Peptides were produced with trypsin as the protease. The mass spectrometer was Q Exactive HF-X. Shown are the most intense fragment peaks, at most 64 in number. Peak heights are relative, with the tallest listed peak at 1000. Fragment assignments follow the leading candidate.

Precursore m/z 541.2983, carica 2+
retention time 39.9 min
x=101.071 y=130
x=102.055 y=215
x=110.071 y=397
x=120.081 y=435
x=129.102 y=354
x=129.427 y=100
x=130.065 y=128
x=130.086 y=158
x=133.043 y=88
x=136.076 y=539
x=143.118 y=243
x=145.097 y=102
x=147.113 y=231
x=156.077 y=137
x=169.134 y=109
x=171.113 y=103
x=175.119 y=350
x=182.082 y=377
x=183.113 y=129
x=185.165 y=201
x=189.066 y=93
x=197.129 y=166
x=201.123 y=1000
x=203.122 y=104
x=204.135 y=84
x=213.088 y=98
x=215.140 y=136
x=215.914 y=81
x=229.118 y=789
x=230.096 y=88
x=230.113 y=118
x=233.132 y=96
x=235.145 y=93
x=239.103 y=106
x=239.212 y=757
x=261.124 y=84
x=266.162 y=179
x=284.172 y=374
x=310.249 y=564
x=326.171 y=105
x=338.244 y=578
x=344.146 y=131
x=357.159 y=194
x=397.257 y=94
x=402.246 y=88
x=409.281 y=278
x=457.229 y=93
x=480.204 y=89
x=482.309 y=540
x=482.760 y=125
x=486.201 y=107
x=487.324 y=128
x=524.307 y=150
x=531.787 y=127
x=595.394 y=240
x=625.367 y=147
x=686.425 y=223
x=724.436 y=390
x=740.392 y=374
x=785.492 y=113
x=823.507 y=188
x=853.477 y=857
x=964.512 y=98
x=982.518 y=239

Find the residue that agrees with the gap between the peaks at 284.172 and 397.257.
The difference is 113.085, which corresponds to leucine or isoleucine (L/I), residue mass 113.084.

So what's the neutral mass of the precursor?
1080.582 Da, from (m/z − 1.00728) × 2.

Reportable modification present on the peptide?
No, nothing to report.

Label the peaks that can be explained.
{"imm. E": 102.055, "imm. H": 110.071, "y1-H2O": 129.102, "y1-NH3": 130.086, "y1": 147.113, "a2": 201.123, "b2": 229.118, "y2-H2O": 266.162, "y2": 284.172, "int LDD": 344.146, "y3": 397.257, "b4": 457.229, "y8-H2O++": 482.760, "y5": 625.367, "y6": 740.392, "y7": 853.477, "y8-H2O": 964.512, "y8": 982.518}

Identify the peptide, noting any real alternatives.
VELDDLLHK, confident, 99%

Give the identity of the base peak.
The ion at m/z 201.123 is a2, corresponding to the first 2 residues (VE), charge 1+, minus CO.